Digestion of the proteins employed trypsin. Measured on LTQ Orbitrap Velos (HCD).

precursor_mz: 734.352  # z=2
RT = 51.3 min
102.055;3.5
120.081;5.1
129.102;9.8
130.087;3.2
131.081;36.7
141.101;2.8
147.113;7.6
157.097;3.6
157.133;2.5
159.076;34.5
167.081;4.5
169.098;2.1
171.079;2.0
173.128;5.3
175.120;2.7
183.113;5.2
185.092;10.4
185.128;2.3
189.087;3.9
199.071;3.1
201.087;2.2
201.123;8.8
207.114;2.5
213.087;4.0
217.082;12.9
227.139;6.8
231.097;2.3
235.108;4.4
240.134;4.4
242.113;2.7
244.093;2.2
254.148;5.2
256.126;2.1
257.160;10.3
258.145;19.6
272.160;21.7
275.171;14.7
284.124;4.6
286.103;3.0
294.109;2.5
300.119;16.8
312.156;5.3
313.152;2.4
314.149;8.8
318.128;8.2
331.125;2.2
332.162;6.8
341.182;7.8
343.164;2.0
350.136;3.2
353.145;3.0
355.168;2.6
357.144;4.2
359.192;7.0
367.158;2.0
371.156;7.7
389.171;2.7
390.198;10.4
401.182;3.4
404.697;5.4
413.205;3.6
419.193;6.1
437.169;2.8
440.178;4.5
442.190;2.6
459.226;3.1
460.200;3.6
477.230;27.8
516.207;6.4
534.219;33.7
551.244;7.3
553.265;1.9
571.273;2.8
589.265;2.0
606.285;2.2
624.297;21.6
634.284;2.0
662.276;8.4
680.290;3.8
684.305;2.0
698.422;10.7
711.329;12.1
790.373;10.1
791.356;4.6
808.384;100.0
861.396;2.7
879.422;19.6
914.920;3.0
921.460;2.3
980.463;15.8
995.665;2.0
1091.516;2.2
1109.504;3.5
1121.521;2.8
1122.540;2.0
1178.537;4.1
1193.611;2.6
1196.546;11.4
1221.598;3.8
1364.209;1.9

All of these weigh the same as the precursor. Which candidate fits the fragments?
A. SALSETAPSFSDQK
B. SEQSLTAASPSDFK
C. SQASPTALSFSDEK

The answer is A, SALSETAPSFSDQK.

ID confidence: firm
Labelled peaks: 102.055 [E immonium] | 120.081 [F immonium] | 129.102 [y_1-H2O] | 130.087 [y_1-NH3] | 131.081 [a_2] | 141.101 [AP-CO internal] | 147.113 [y_1] | 157.097 [PS-CO internal] | 157.133 [AL-CO internal] | 159.076 [b_2] | 167.081 [PS-H2O internal] | 169.098 [AP internal] | 173.128 [LS-CO internal] | 183.113 [LS-H2O internal] | 185.092 [PS internal] | 185.128 [AL internal] | 189.087 [SE-CO internal] | 199.071 [SE-H2O internal] | 201.123 [LS internal] | 207.114 [SF-CO internal] | 213.087 [ET-H2O internal] | 217.082 [SE internal] | 231.097 [ET internal] | 235.108 [SF internal] | 244.093 [DQ internal] | 254.148 [b_3-H2O] | 257.160 [y_2-H2O] | 258.145 [y_2-NH3] | 272.160 [b_3] | 275.171 [y_2] | 300.119 [SET-H2O internal] | 314.149 [PSF-H2O internal] | 318.128 [SET internal] | 331.125 [SDQ internal] | 332.162 [PSF internal] | 341.182 [b_4-H2O] | 350.136 [FSD internal] | 359.192 [b_4] | 390.198 [y_3] | 404.697 [y_7++] | 419.193 [PSFS internal] | 437.169 [SFSD internal] | 460.200 [y_4-NH3] | 477.230 [y_4] | 534.219 [PSFSD internal] | 571.273 [b_6-H2O] | 606.285 [y_5-H2O] | 624.297 [y_5] | 662.276 [PSFSDQ internal] | 711.329 [y_6] | 790.373 [y_7-H2O] | 791.356 [y_7-NH3] | 808.384 [y_7] | 879.422 [y_8] | 980.463 [y_9] | 1109.504 [y_10] | 1178.537 [y_11-H2O] | 1196.546 [y_11]